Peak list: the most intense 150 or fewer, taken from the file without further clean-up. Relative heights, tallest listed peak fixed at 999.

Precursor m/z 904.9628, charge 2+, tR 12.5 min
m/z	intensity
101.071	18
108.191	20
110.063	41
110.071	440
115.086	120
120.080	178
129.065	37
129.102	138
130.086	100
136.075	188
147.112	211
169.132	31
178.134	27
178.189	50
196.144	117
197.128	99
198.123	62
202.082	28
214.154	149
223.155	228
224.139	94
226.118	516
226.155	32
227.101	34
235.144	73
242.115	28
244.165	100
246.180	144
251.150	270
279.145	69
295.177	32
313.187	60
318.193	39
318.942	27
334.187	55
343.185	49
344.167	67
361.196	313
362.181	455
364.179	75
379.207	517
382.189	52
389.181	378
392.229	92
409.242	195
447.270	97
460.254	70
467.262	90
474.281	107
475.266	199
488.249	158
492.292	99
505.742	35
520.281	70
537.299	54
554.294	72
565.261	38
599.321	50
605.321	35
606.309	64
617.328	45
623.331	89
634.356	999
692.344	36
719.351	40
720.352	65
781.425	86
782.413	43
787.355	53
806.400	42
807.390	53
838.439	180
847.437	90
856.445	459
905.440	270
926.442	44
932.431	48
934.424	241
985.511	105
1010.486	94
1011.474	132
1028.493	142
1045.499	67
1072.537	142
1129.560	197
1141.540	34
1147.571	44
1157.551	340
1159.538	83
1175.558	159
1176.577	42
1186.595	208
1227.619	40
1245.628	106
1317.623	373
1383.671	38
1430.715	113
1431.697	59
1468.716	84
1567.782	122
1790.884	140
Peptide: QIHLMNSFGFPQYVK, almost certain
Chemical formula: C85H125N21O21S
Calculated monoisotopic mass: 1807.9080 Da
Matched intensity: 70%
Backbone bonds with an ion: 13 of 14
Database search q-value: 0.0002
Order not shown by the fragments: Q1-I2
Marked peaks: 101.071: a1+ | 110.071: immonium H | 120.080: immonium F | 129.102: y1-H2O+ | 130.086: y1-NH3+ | 136.075: immonium Y | 147.112: y1+ | 198.123: internal PQ-CO | 202.082: internal NS | 214.154: a2+ | 223.155: internal IH-CO | 224.139: b2-H2O+ | 226.118: internal PQ | 246.180: y2+ | 251.150: internal IH | 361.196: b3-H2O+ | 362.181: b3-NH3+ | 379.207: b3+ | 382.189: internal HLM | 389.181: internal PQY | 409.242: y3+ | 474.281: b4-H2O+ | 475.266: b4-NH3+ | 488.249: internal PQYV | 492.292: b4+ | 505.742: b9-H2O++ | 520.281: y4-NH3+ | 537.299: y4+ | 605.321: b5-H2O+ | 606.309: b5-NH3+ | 617.328: y5-NH3+ | 623.331: b5+ | 634.356: y5+ | 719.351: b6-H2O+ | 720.352: b6-NH3+ | 781.425: y6+ | 806.400: b7-H2O+ | 807.390: b7-NH3+ | 838.439: y7+ | 985.511: y8+ | 1010.486: b9-H2O+ | 1011.474: b9-NH3+ | 1028.493: b9+ | 1072.537: y9+ | 1147.571: a10+ | 1157.551: b10-H2O+ | 1175.558: b10+ | 1186.595: y10+ | 1317.623: y11+ | 1430.715: y12+ | 1567.782: y13+

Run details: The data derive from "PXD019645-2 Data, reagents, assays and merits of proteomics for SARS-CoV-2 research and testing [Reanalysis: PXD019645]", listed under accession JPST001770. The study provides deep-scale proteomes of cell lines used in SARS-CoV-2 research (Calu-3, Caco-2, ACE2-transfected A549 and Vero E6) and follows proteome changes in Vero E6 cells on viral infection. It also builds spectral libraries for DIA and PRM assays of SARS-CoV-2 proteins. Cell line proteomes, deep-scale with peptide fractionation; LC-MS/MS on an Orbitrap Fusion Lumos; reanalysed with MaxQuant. Enzyme used for proteolysis: trypsin. Spectrometer: Orbitrap Fusion Lumos.